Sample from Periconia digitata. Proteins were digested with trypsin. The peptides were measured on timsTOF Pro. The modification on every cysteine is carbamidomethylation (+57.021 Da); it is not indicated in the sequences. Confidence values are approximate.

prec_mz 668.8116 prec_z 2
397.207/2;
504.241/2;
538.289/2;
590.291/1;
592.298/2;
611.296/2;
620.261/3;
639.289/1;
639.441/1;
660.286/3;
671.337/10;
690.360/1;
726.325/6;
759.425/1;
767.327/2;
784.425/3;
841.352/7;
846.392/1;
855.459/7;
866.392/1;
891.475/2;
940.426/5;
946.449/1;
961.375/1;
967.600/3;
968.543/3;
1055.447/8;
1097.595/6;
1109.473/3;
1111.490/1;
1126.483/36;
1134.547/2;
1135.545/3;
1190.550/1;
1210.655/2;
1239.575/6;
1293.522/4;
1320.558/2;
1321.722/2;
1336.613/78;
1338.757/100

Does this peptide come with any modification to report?
No, there is none to report.

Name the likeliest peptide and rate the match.
PIADVDSFTEDK
Confidence: 99%

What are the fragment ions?
639.29 = y5, 726.33 = y6 +S, 841.35 = y7 +D, 940.43 = y8 +V, 1055.45 = y9 +D, 1126.48 = y10 +A, 1239.58 = y11 +I, 397.21 = b4, 611.30 = b6 +VD, 946.45 = b9 +SFT, 1109.47 = y10-NH3, 1336.61 = precursor

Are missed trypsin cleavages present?
Count: 0.

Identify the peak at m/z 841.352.
The signal at m/z 841.352 corresponds to y7, namely the last 7 residues (DSFTEDK), charge 1+.